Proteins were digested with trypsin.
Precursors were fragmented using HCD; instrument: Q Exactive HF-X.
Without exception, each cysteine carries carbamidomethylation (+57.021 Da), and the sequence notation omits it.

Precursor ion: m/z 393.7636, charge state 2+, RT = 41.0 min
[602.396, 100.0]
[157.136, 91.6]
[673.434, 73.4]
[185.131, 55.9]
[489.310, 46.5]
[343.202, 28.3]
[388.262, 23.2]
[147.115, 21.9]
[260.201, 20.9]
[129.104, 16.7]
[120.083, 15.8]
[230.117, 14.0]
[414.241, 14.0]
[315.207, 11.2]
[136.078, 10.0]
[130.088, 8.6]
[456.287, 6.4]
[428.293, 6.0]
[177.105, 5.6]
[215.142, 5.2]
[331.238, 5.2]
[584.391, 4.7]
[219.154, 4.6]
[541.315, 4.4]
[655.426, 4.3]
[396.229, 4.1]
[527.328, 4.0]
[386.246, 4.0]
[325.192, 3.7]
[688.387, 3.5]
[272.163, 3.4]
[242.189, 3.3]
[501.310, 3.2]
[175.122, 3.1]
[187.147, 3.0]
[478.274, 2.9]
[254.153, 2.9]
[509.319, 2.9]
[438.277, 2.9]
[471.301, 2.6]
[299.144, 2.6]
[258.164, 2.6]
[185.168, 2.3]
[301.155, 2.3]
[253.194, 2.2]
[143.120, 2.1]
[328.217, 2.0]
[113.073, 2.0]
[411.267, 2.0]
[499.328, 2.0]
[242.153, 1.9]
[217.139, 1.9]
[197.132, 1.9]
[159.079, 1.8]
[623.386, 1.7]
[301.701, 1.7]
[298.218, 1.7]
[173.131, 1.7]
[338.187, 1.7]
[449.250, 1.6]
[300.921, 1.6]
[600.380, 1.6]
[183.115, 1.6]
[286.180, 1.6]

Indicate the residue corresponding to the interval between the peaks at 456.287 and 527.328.
They sit 71.041 apart, and that matches alanine (A) (residue mass 71.037).

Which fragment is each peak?
147.115	y1 +K
260.201	y2 +I
331.238	y3 +A
388.262	y4 +G
489.310	y5 +T
602.396	y6 +L
301.701	y6^2
673.434	y7 +A
185.131	b2 +LA
298.218	b3 +L
456.287	b5 +TG
527.328	b6 +A
129.104	y1-H2O
130.088	y1-NH3
242.189	y2-H2O
471.301	y5-H2O
584.391	y6-H2O
655.426	y7-H2O
328.217	y7-H2O^2
438.277	b5-H2O
509.319	b6-H2O
157.136	a2
428.293	a5
499.328	a6
159.079	TG internal
187.147	LT-CO internal
197.132	LT-H2O internal
215.142	LT internal
230.117	TGA internal
242.153	GAI internal
254.153	LTG-H2O internal
272.163	LTG internal
286.180	ALT internal
343.202	ALTG internal

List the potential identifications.
LALTGAIK
P(correct): 0.99
Alternative assignments: n/a

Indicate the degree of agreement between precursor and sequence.
The m/z should be 393.7578 in theory, so the error is +14.7 ppm.

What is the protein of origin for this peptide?
Ribosome biogenesis GTPase A (ylqF, A0A2R8A0Z3, Carnobacterium divergens), residues 189 to 196 (shared; other genes: 2).

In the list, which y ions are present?
y1, y2, y3, y4, y5, y6 and y7.

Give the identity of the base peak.
Ion y6 is the peak at m/z 602.396: the last 6 residues (LTGAIK), charge 1+.